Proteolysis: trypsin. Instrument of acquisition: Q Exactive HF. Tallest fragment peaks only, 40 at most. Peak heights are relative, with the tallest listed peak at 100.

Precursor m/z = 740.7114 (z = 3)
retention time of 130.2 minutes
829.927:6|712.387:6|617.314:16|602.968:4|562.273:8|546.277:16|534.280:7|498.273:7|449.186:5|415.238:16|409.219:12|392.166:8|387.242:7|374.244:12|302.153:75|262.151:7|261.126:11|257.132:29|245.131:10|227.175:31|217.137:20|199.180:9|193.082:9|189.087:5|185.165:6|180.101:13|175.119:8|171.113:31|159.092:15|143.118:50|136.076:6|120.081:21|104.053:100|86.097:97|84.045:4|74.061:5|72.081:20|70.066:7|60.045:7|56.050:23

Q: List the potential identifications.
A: GLMLM[+15.9949]QDTQLIETLAHFSR
Match confidence: very strong

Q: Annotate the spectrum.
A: immonium M = 104.053, immonium L/I = 86.097, b3 = 302.153, a2 = 143.118, internal LI = 227.175, b2 = 171.113, immonium F = 120.081, internal LM-CO = 217.137, y4 = 546.277, y5 = 617.314, b4 = 415.238, y3 = 409.219, internal LM[+15.9949] = 261.126, internal LM = 245.131, internal LI-CO = 199.180, b5 = 562.273, internal MLM[+15.9949] = 392.166, y1 = 175.119, b5-CH4SO = 498.273, a4 = 387.242, immonium S = 60.045, a5 = 534.280, y2 = 262.151, y14++ = 829.927, y6-H2O = 712.387, immonium T = 74.061, immonium E-H2O = 84.045

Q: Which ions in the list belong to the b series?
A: b2, b3, b4 and b5.